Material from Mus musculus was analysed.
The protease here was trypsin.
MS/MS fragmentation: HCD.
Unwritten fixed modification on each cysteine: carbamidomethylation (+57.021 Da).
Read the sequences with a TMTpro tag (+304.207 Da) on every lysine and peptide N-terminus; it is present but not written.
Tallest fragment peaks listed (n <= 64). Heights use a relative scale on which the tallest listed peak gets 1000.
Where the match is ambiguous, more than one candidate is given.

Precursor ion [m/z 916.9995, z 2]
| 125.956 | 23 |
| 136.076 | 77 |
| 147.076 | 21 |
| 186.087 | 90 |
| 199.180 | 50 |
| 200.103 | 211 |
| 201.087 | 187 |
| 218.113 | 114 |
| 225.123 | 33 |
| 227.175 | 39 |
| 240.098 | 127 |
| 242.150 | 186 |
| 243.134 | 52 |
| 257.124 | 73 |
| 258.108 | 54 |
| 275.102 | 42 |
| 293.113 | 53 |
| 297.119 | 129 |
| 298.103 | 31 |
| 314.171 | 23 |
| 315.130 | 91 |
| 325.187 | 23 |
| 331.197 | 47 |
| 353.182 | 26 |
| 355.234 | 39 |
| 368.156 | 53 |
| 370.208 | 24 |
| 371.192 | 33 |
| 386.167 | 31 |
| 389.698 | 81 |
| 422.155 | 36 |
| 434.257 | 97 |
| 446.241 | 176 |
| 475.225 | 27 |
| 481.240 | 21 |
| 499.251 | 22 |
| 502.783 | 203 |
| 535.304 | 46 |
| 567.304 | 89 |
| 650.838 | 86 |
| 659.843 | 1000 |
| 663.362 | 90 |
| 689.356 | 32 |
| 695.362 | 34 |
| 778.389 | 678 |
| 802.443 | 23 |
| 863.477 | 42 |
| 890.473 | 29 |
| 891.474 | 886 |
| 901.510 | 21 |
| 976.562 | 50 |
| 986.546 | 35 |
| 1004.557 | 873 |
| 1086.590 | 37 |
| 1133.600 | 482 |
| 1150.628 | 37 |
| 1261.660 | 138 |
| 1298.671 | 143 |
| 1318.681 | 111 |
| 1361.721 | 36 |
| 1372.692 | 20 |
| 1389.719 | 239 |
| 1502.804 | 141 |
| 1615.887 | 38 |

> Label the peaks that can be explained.
218.11 → y2 +QA
331.20 → y3 +L
434.26 → b1 +E
535.30 → b2 +T
663.36 → b3 +Q
778.39 → b4 +D
891.47 → b5 +L
1004.56 → b6 +I
1133.60 → b7 +E
1261.66 → b8 +Q
1318.68 → b9 +G
1389.72 → b10 +A
1502.80 → b11 +L
1615.89 → b12 +L
200.10 → y2-H2O
201.09 → y2-NH3
314.17 → y3-NH3
986.55 → b6-H2O
1372.69 → b10-NH3
863.48 → a5
976.56 → a6
1361.72 → a10
186.09 → int(QG)
199.18 → int(LI-CO)
225.12 → int(IE-H2O)
227.18 → int(LI)
240.10 → int(EQ-H2O)
242.15 → int(LQ)
243.13 → int(IE)
257.12 → int(QGA)
258.11 → int(EQ)
297.12 → int(EQG-H2O)
315.13 → int(EQG)
353.18 → int(IEQ-H2O)
355.23 → int(LLQ)
370.21 → int(QGAL)
371.19 → int(IEQ)
386.17 → int(EQGA)

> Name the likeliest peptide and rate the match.
* ETQDLIEQGALLQA [0.99]